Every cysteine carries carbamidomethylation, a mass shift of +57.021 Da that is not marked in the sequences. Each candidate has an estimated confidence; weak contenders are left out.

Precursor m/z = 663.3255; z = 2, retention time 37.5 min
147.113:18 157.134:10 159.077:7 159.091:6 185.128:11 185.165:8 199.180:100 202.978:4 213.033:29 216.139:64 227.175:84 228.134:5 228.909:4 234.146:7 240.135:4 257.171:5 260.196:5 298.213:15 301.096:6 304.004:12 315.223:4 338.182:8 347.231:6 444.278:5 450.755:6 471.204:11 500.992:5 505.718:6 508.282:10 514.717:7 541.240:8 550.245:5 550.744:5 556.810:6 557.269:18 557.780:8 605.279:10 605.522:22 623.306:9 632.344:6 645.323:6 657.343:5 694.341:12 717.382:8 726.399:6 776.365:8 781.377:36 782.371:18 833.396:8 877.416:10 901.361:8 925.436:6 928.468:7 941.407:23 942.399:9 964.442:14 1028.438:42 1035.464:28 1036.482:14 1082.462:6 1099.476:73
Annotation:
y1 +K: 147.11
y2 +I: 260.20
y4 +M[Oxidation]T: 508.28
y5 +D: 623.31
y6 +A: 694.34
y7 +S: 781.38
y8 +C: 941.41
y8^2: 471.20
y9 +S: 1028.44
y9^2: 514.72
y10 +A: 1099.48
y10^2: 550.25
b2 +LL: 227.18
b3 +A: 298.21
y4-64: 444.28
y7-64: 717.38
y9-64: 964.44
y9-18^2: 505.72
y10-18^2: 541.24
a2: 199.18
LA-28 internal: 157.13
AS internal: 159.08
LA internal: 185.13
y10^2 13C: 550.74
Call: LLASCSADM[Oxidation]TIK
Estimated confidence: confident
Modified residues: oxidation on M9 | Mass error: -0.2 ppm | Explained intensity: 57% | Cleavages seen: 9 of 11 | Organism: Bos taurus | Neutral mass: 1324.636 Da | Order not fixed by the main ion series: M9-T10

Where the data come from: Organism(s): Bos taurus. The study asks how a high versus moderate plane of nutrition from 2 to 12 weeks of age affects the proteome of the hypothalamic arcuate nucleus in dairy bull calves, in the context of earlier reproductive development. Arcuate nucleus tissue was collected at 12 weeks of age from calves in both diet groups and analysed by label-free proteomics, alongside miRNA and mRNA sequencing. Recorded for this sample: material: hypothalamic arcuate nucleus. Proteins were digested with trypsin. Acquisition: HCD on Q Exactive HF.